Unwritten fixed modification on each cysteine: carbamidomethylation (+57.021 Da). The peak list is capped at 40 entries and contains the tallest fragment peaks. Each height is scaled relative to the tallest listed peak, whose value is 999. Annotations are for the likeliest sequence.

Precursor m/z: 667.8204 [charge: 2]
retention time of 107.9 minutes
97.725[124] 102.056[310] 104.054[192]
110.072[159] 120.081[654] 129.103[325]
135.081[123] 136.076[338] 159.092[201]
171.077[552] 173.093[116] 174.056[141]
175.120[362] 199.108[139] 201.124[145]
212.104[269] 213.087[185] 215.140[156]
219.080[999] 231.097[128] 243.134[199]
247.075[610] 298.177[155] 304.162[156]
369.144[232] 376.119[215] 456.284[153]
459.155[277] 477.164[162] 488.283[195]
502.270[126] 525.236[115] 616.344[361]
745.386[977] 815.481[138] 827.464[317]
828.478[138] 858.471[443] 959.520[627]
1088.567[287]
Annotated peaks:
- 175.120: y1
- 304.162: y2
- 488.283: y4
- 616.344: y5
- 745.386: y6
- 858.471: y7
- 959.520: y8
- 1088.567: y9
- 247.075: b2
- 376.119: b3
- 477.164: b4
- 459.155: b4-H2O
- 219.080: a2
- 213.087: int. ET-H2O
- 215.140: int. TI
- 231.097: int. ET
- 243.134: int. IE
- 102.056: imm(E)
- 104.054: imm(M)
Call: DMETIEQALER (99%)
Modifications: none; Molecular formula: C54H91N15O22S; Calculated monoisotopic mass: 1333.6184 Da; Mass error: +5.9 ppm; Intensity explained: 59%; Bonds covered: 8 of 10; Protein's organism: Nematostella vectensis; Order not fixed by the main ion series: D1-M2, A8-L9

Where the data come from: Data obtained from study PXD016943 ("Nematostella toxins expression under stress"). Taxon: Nematostella vectensis. Three female polyps per tube frozen in liquid nitrogen, lysed in 8 M urea/400 mM ammonium bicarbonate, centrifuged, BCA assay; 10 µg protein analysed by LC-MS/MS on Q Exactive Plus, label-free quantification, technical triplicates. Sample conditions: material: whole polyps (3 females pooled); strain: North Carolina population; treatment: control (20 °C, normal conditions). Peptides were generated by digestion with trypsin. Tandem mass spectra were obtained by HCD.